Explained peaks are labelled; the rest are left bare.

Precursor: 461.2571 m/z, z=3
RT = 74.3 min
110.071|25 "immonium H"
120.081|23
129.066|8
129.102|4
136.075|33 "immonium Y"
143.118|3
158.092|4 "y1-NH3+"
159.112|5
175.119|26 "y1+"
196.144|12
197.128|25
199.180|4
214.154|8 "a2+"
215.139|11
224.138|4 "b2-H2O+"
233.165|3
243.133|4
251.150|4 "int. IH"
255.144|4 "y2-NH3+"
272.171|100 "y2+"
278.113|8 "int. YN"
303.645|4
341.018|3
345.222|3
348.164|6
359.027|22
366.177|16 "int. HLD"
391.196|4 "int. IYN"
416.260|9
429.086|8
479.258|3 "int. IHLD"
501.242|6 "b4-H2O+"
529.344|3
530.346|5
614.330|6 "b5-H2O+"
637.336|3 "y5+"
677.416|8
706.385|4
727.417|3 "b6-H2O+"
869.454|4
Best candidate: QIYNLIHLDPR
ID confidence: probable, 90%
Modified residues: none; Share of listed intensity explained: 59%; Protein match: Protein fem-1 homolog B (FEM1B, Q9UK73); Residues: 470-480; Protein's organism: Homo sapiens; Measured neutral mass: 1380.749 Da; Order not fixed by the main ion series: Q1-I6, H7-D9

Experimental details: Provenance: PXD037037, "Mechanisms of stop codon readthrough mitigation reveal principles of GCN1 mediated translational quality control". The study's record names Caenorhabditis elegans and Homo sapiens. The proteins underwent trypsin digestion. Setup: Q Exactive HF, HCD.